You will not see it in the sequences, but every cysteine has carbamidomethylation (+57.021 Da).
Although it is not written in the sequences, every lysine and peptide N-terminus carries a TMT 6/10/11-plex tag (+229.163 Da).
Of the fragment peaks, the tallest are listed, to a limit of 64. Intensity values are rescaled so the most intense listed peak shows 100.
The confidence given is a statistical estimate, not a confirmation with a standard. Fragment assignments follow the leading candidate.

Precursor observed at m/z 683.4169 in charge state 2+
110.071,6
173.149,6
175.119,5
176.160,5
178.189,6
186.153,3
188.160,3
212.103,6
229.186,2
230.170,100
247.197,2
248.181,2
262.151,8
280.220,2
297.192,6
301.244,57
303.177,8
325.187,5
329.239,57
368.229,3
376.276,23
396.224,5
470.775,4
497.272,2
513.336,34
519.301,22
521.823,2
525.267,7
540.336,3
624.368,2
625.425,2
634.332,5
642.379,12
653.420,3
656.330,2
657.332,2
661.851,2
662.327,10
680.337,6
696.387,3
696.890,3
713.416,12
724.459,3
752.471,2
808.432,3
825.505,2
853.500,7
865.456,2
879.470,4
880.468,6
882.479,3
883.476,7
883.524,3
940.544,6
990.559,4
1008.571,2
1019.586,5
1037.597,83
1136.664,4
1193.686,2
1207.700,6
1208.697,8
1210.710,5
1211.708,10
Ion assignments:
y1 376.276
y2 513.336
y3 642.379
y4 713.416
y6 883.524
y7 940.544
y7^2 470.775
y8 1037.597
y8^2 519.301
b1 329.239
b4 540.336
b5 653.420
b6 724.459
b7 853.500
b8 990.559
y3-H2O 624.368
y4-NH3 696.387
y8-H2O 1019.586
a1 301.244
a5 625.425
a7 825.505
internal PGG 212.103
internal PGGL 325.187
internal PGGLA 396.224
internal PGGLAE 525.267
immonium H 110.071
intact tag 230.170
Matches:
- VPGGLAEHK (99%)
PTMs: only the fixed ones
Matched intensity: 75%
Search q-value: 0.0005
From protein: Decorin (DCN, P07585)
Position in protein: 284-292
Neutral mass: 1364.819 Da

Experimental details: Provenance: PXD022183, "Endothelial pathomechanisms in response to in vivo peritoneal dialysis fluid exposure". Origin (species): Homo sapiens. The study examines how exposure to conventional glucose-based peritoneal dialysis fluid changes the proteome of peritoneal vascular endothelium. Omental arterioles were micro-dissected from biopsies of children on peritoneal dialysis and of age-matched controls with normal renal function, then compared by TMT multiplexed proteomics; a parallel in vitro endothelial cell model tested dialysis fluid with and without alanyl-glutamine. The protein sample was treated with trypsin for digestion. Peptides were fragmented with HCD and the spectra were recorded on Q Exactive.